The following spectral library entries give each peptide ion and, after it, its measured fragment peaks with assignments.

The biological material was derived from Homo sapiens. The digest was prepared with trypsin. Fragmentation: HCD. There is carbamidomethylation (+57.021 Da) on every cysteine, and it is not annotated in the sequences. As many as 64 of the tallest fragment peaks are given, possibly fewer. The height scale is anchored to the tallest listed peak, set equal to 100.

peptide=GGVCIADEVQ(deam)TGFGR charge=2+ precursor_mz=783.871
102.0560,5 <immonium E>
120.0817,21 <immonium F>
129.1032,14
130.0872,5
133.0439,37 <immonium C(cam)>
134.0277,5
136.0765,15
147.1136,9
169.0986,7
173.1299,6
175.1204,11 <y1>
183.1142,6
183.1505,8
185.1659,7
186.0886,6
186.1247,10 <a3>
201.1248,10
211.1452,7
214.1199,29 <b3>
231.1470,13
232.1415,15 <y2>
244.1668,5
246.1285,36 <int CI-CO>
247.1098,8
260.1083,6 <int VC>
274.1235,22 <int CI>
282.1827,7
283.1418,21
297.1577,13
345.1601,5 <int CIA>
346.1563,10 <a4>
351.2045,8
368.1912,6
368.2366,5
374.1513,26 <b4>
375.1340,7
379.2103,6 <y3>
388.1675,6
396.2281,9
436.2327,21 <y4>
442.2159,7
459.2435,16 <a5>
487.2357,8 <b5>
495.2713,8
530.2789,6 <a6>
537.2816,32 <y5>
558.2768,5 <b6>
665.3412,9
666.3253,28 <y6>
668.3168,5 <y12-H2O^2+>
764.4117,8
765.3962,27 <y7>
779.3912,5
876.4319,7 <y8-H2O>
893.4528,8
894.4391,25 <y8>
1008.4805,13
1009.4667,48 <y9>
1062.4902,5 <y10-H2O>
1079.5188,22
1080.5038,100 <y10>
1192.5975,6
1193.5903,27 <y11>
1353.6244,9 <y12>
P(correct): 0.99

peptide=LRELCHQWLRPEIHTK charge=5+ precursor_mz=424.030
101.0060,14
103.0216,39
110.0716,100 <immonium H>
118.9986,22
121.0320,27
129.1024,18 <y1-H2O>
133.0431,21 <immonium C(cam)>
134.9933,39
147.1129,13 <y1>
153.0040,13
153.0216,11
155.0702,13
165.0038,11
193.1135,20 <y3^2+>
203.0195,26
205.0156,12
205.0352,12
211.8543,12
211.8607,46
221.0300,74
223.0258,59
230.1496,10 <y2-H2O>
234.9914,19
242.6657,19
248.1603,27 <y2>
249.6553,39 <y4^2+>
251.0033,12
253.0021,12
253.1662,12 <b2-NH3>
307.0665,30
325.0768,14
357.0314,18
359.0269,55
367.2088,11 <y3-H2O>
371.0266,74
371.2401,11 <a3>
385.2190,20 <y3>
388.9908,14
389.0379,22
390.8510,60
391.1857,70
391.2086,15
399.2347,29 <b3>
405.2079,13 <b6^2+>
417.2234,12
420.4277,47 <prec-H2O^5+>
420.6279,55 <prec-NH3^5+>
420.8265,44 <prec-NH3^5+ iso1>
421.0259,13 <prec-NH3^5+ iso2>
421.2265,12 <prec-NH3^5+ iso3>
430.5745,12
469.2367,21 <b7^2+>
476.5954,11
482.2644,26 <y11^3+>
497.7623,11
501.7649,10
512.3191,27 <b4>
535.6076,21 <y12^3+>
540.2800,52 <b12^3+>
540.6146,59 <b12^3+ iso1>
590.3360,10 <y9^2+>
672.3500,22 <b5>
809.9175,12 <b12^2+>
810.4194,15 <b12^2+ iso1>
P(correct): 0.99

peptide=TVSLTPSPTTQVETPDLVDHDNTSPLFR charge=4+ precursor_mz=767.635
128.1070,5
173.1284,100 <a2>
175.1190,5 <y1>
185.0920,8 <int PS>
199.1077,6 <int TP>
201.1233,54 <b2>
213.0869,8 <int PD>
229.1182,5 <int VE>
230.1133,9 <int TQ>
264.1341,6 <int PSP-H2O>
270.1446,16 <b3-H2O>
282.1445,5 <int PSP>
284.1604,9 <int SLT-H2O>
288.1553,11 <b3>
302.1709,15 <int SLT>
326.1709,6 <int PDL>
355.2340,5
367.1973,9
383.2286,14 <b4-H2O>
385.2060,6
401.2401,5 <b4>
428.2141,8 <int PTTQ>
448.2542,5
466.2708,19
475.2491,5
484.2788,20 <b5-H2O>
502.2875,19 <b5>
532.3248,12 <y4>
540.2674,4 <int PDLVD>
542.6025,6 <y14^3+>
542.9364,9 <y14^3+ iso1>
543.7700,6 <y9^2+>
594.2879,6
612.2988,11 <int PSPTTQ>
619.3575,5 <y5>
689.3389,5
707.3597,9 <y12^2+>
707.8609,10 <y12^2+ iso1>
711.3669,8
789.0552,6
794.7275,6 <y21^3+>
795.0588,19
813.4005,32 <y14^2+>
813.9010,46 <y14^2+ iso1>
834.4467,6 <y7>
844.4129,6
850.4170,15
856.0853,6 <y23^3+>
856.4198,26
863.9237,16 <y15^2+>
864.4246,27 <y15^2+ iso1>
884.0994,6
890.1029,10
910.9343,4
919.4401,10 <y16-H2O^2+>
919.9409,18 <y16-H2O^2+ iso1>
928.4449,20 <y16^2+>
928.9459,37 <y16^2+ iso1>
949.4761,4 <y8>
977.9787,11 <y17^2+>
978.4797,20 <y17^2+ iso1>
1033.9976,5
1086.5312,4 <y9>
1202.5620,4
P(correct): 0.99

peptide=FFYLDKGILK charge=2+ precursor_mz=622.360
101.0714,7
102.0556,5
103.0546,6
110.0716,24
112.0875,3
120.0810,100 <immonium F>
129.0659,3
129.1024,56 <y1-H2O>
130.0652,7
130.0865,17 <y1-NH3>
131.0812,3
133.0428,4
136.0757,37 <immonium Y>
143.1179,4
147.1124,15 <y1>
157.1332,3
158.0928,3
159.0769,3
159.0916,21
169.0975,3
173.1286,7
175.1190,27
183.0773,3
183.1127,3
183.1492,4
185.0916,7
185.1282,3
185.1650,15
187.1440,3
197.1275,3
199.1804,18
200.1391,3
201.1233,12
207.1135,3
213.1596,9
215.1387,8
226.1186,9
228.1344,3
240.1340,4
249.1594,4
251.1508,3
260.1956,4 <y2>
261.1581,3
267.1489,34 <a2>
274.1863,17
283.1425,3 <int FY-CO>
288.2031,3
295.1422,14 <b2>
311.1366,3 <int FY>
359.2027,3
430.3032,8 <y4>
458.2102,3 <b3>
558.3967,7 <y5>
575.3087,9
577.2933,3
672.3262,8
673.4217,4 <y6>
690.3766,3
786.5043,9 <y7>
803.4318,7
871.4290,3 <b7>
949.5641,9 <y8>
959.5176,3
1030.5513,3
P(correct): 0.99

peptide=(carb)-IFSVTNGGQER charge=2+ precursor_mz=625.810
97.0284,3
110.0713,6
112.0507,12
120.0808,81 <immonium F>
129.1021,100 <a1>
129.1119,3 <immonium R>
133.0423,2
136.0616,22
136.0712,2
152.0566,42
156.0763,9
157.0969,74 <b1>
157.1070,3 <y1-H2O>
159.1125,10 <int SV-CO>
163.0864,11
175.1184,28 <y1>
187.1073,4 <int SV>
191.0806,8
201.1227,7 <int VT>
205.0974,9
207.1122,8 <int FS-CO>
217.0965,9 <int FS-H2O>
228.1334,6
233.1640,9
235.1071,4 <int FS>
248.1021,33
261.1586,7
276.1341,3
290.0785,2
291.1451,3
304.1642,29 <b2>
311.1687,2
312.0475,3
316.1633,4
319.1385,20
330.1806,17
333.1877,9
373.1864,47 <b3-H2O>
391.1966,9 <b3>
462.2292,7
472.2559,3 <b4-H2O>
489.2376,4 <y4>
533.2673,13
546.2623,25 <y5>
643.2764,9 <y6-NH3>
644.2939,3
660.3058,30 <y6>
661.2996,8
662.3057,10
717.3240,8
743.3326,3 <y7-H2O>
744.3242,10 <y7-NH3>
761.2208,3
761.3508,88 <y7>
822.3369,24
843.3947,3 <y8-NH3>
860.4174,20 <y8>
930.4111,3
931.4286,2
935.4214,12
947.4497,29 <b9>
1063.4722,11
1094.5134,19 <y10>
1096.5033,3
P(correct): 0.99